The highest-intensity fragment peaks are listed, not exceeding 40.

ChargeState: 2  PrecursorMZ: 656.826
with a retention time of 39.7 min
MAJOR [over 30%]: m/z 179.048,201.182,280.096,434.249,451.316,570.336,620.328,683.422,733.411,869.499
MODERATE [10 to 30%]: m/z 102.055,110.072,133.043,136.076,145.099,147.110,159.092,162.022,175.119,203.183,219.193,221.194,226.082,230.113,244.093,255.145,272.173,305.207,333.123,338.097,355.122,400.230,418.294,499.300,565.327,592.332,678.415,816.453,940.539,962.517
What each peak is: immonium E 102.055; immonium C(cam) 133.043; immonium W 159.092; y1 179.048; y2 280.096; intact tag 305.207; y3-H2O 333.123; b1 434.249; a2 592.332; b2 620.328; b3 733.411; b4-H2O 816.453; b5 962.517
Candidate peptides:
* [+304.2054]-EWITQATC[+57.0215] - 99%
Mods: an iTRAQ 8-plex tag on the N-terminus and carbamidomethylation on C8
Calculated mass: 1311.6436 Da
Explained intensity: 42%
Backbone bonds with an ion: 6 of 7
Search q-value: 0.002
Termini: one end was not made by the enzyme
Stretches of unproven order: T4-Q5

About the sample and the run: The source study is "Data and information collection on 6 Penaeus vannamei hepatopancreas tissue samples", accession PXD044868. The sample was prepared from Penaeus vannamei. The sample: material: hepatopancreas; treatment: white spot syndrome virus infection; time: 12 h post infection. Peptides were generated by digestion with trypsin. Data were collected on Q Exactive HF.